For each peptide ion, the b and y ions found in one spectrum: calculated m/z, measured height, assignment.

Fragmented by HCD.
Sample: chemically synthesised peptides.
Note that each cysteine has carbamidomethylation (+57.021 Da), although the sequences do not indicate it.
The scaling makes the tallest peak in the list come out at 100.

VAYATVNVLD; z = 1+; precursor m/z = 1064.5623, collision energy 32
m/z 171.113 intensiteit 16 b2
m/z 247.129 intensiteit 16 y2
m/z 334.176 intensiteit 100 b3
m/z 405.213 intensiteit 53 b4
m/z 506.261 intensiteit 79 b5
m/z 605.329 intensiteit 29 b6
m/z 719.372 intensiteit 89 b7
m/z 818.441 intensiteit 84 b8

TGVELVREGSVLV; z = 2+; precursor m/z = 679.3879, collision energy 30
m/z 118.086 intensiteit 10 y1
m/z 159.076 intensiteit 11 b2
m/z 231.170 intensiteit 62 y2
m/z 258.145 intensiteit 18 b3
m/z 387.187 intensiteit 16 b4
m/z 471.256 intensiteit 4 b9 2+
m/z 500.271 intensiteit 11 b5
m/z 514.772 intensiteit 18 b10 2+
m/z 550.819 intensiteit 6 y10 2+
m/z 599.340 intensiteit 4 b6
m/z 600.353 intensiteit 4 y11 2+
m/z 620.848 intensiteit 5 b12 2+
m/z 755.441 intensiteit 8 b7
m/z 759.436 intensiteit 22 y7
m/z 858.504 intensiteit 28 y8
m/z 941.505 intensiteit 4 b9
m/z 971.588 intensiteit 21 y9
m/z 1028.537 intensiteit 43 b10
m/z 1100.631 intensiteit 38 y10
m/z 1127.605 intensiteit 100 b11
m/z 1240.690 intensiteit 14 b12

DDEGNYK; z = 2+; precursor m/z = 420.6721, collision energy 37
m/z 147.113 intensiteit 100 y1
m/z 231.061 intensiteit 44 b2
m/z 310.176 intensiteit 98 y2
m/z 424.219 intensiteit 15 y3
m/z 481.241 intensiteit 80 y4
m/z 610.283 intensiteit 33 y5
m/z 725.310 intensiteit 7 y6

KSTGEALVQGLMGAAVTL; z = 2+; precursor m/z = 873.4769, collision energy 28
m/z 132.102 intensiteit 5 y1
m/z 216.134 intensiteit 1 b2
m/z 233.150 intensiteit 81 y2
m/z 317.182 intensiteit 2 b3
m/z 332.218 intensiteit 14 y3
m/z 403.255 intensiteit 5 y4
m/z 457.751 intensiteit 2 b9 2+
m/z 474.292 intensiteit 1 y5
m/z 486.261 intensiteit 12 b10 2+
m/z 503.246 intensiteit 9 b5
m/z 531.314 intensiteit 4 y6
m/z 542.803 intensiteit 26 b11 2+
m/z 574.283 intensiteit 12 b6
m/z 608.324 intensiteit 24 b12 2+
m/z 636.834 intensiteit 74 b13 2+
m/z 662.354 intensiteit 10 y7
m/z 672.353 intensiteit 100 b14 2+
m/z 687.367 intensiteit 30 b7
m/z 707.872 intensiteit 87 b15 2+
m/z 757.406 intensiteit 16 b16 2+
m/z 775.438 intensiteit 2 y8
m/z 786.436 intensiteit 43 b8
m/z 807.930 intensiteit 39 b17 2+
m/z 832.460 intensiteit 3 y9
m/z 914.494 intensiteit 26 b9
m/z 960.518 intensiteit 10 y10
m/z 971.516 intensiteit 12 b10
m/z 1059.587 intensiteit 3 y11
m/z 1084.600 intensiteit 36 b11
m/z 1215.640 intensiteit 22 b12
m/z 1272.662 intensiteit 6 b13
m/z 1343.699 intensiteit 15 b14
m/z 1414.736 intensiteit 20 b15
m/z 1513.804 intensiteit 7 b16

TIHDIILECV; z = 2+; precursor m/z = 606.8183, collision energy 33
m/z 118.086 intensiteit 19 y1
m/z 215.139 intensiteit 6 b2
m/z 278.117 intensiteit 97 y2
m/z 352.198 intensiteit 18 b3
m/z 403.742 intensiteit 2 b7 2+
m/z 407.159 intensiteit 3 y3
m/z 467.225 intensiteit 76 b4
m/z 580.309 intensiteit 100 b5
m/z 693.393 intensiteit 92 b6
m/z 806.477 intensiteit 43 b7
m/z 935.520 intensiteit 25 b8
m/z 1095.550 intensiteit 3 b9

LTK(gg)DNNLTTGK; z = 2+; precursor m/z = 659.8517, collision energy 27
m/z 147.113 intensiteit 15 y1
m/z 204.134 intensiteit 22 y2
m/z 215.139 intensiteit 16 b2
m/z 305.182 intensiteit 37 y3
m/z 406.230 intensiteit 33 y4
m/z 457.277 intensiteit 17 b3
m/z 552.786 intensiteit 89 y9 2+
m/z 603.310 intensiteit 100 y10 2+
m/z 633.357 intensiteit 10 y6
m/z 747.400 intensiteit 29 y7
m/z 862.427 intensiteit 75 y8
m/z 913.474 intensiteit 16 b7
m/z 1014.521 intensiteit 15 b8
m/z 1104.564 intensiteit 41 y9
m/z 1205.612 intensiteit 11 y10